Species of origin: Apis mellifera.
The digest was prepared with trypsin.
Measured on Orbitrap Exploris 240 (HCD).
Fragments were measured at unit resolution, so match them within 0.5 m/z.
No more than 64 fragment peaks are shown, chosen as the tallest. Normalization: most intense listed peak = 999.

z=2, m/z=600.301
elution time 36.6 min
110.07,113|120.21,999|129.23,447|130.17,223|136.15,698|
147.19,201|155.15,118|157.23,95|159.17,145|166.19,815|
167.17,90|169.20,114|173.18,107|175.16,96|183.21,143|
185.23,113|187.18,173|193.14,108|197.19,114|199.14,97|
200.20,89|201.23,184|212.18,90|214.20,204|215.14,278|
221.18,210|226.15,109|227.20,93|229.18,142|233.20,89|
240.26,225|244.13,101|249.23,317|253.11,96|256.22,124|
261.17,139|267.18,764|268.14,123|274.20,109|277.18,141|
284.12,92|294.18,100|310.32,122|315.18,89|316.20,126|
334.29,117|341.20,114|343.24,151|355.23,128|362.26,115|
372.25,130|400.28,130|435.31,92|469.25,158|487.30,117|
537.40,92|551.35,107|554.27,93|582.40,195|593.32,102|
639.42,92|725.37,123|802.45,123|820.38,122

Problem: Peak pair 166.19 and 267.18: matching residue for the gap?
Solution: The residue mass of threonine (T) is 101.05, which matches the gap of 100.99.

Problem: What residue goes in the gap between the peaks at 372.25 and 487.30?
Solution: The residue mass of aspartate (D) is 115.03, which matches the gap of 115.05.

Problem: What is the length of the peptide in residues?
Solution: 10 residues long.

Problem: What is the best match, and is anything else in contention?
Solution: EKNDLGYLTF - 0.99

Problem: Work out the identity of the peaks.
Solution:
166.19: y1
267.18: y2
372.25: b3
487.30: b4
820.38: b7
249.23: y2-H2O
362.26: y3-H2O
240.26: b2-H2O
355.23: b3-NH3
469.25: b4-H2O
639.42: b6-H2O
802.45: b7-H2O
582.40: b5-H2O or y5-H2O
120.21: immonium F
136.15: immonium Y

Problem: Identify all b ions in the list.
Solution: b3, b4 and b7.

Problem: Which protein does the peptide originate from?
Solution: Signal peptidase complex subunit 3 (LOC727074, A0A7M7G8Y9), residues 59 to 68.

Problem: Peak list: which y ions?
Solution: y1 and y2.